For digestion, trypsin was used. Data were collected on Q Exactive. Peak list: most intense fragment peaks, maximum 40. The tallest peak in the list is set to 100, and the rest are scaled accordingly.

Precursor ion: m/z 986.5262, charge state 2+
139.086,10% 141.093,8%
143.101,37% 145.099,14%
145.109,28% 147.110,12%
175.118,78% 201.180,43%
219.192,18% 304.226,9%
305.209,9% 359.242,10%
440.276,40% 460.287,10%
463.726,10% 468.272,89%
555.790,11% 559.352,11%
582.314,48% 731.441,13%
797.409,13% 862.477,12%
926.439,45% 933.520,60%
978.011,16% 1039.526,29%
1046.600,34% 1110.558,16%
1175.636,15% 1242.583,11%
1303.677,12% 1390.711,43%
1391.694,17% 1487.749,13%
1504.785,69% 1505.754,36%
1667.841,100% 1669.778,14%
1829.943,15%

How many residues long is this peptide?
A total of 15 residues.

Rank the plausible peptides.
[iTRAQ8plex]-YNSQEIAMATVTALR
Confidence: confident, 99%

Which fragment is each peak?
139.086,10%[none] 141.093,8%[none]
143.101,37%[none] 145.099,14%[none]
145.109,28%[none] 147.110,12%[none]
175.118,78%[y1] 201.180,43%[none]
219.192,18%[none] 304.226,9%[none]
305.209,9%[tag ion] 359.242,10%[y3]
440.276,40%[a1] 460.287,10%[y4]
463.726,10%[none] 468.272,89%[b1]
555.790,11%[none] 559.352,11%[y5]
582.314,48%[b2] 731.441,13%[y7]
797.409,13%[b4] 862.477,12%[y8]
926.439,45%[b5] 933.520,60%[y9]
978.011,16%[precursor-NH3++] 1039.526,29%[b6]
1046.600,34%[y10] 1110.558,16%[b7]
1175.636,15%[y11] 1242.583,11%[none]
1303.677,12%[y12] 1390.711,43%[y13]
1391.694,17%[none] 1487.749,13%[y14-NH3]
1504.785,69%[y14] 1505.754,36%[none]
1667.841,100%[b13-NH3] 1669.778,14%[none]
1829.943,15%[none]

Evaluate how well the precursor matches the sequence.
m/z (calc) = 986.5274; error = -1.2 ppm.

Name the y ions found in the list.
y1, y3, y4, y5, y7, y8, y9, y10, y11, y12, y13 and y14.

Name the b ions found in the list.
b1, b2, b4, b5, b6 and b7.

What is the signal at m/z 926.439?
That's b5 at m/z 926.439, in other words the first 5 residues (YNSQE), charge 1+.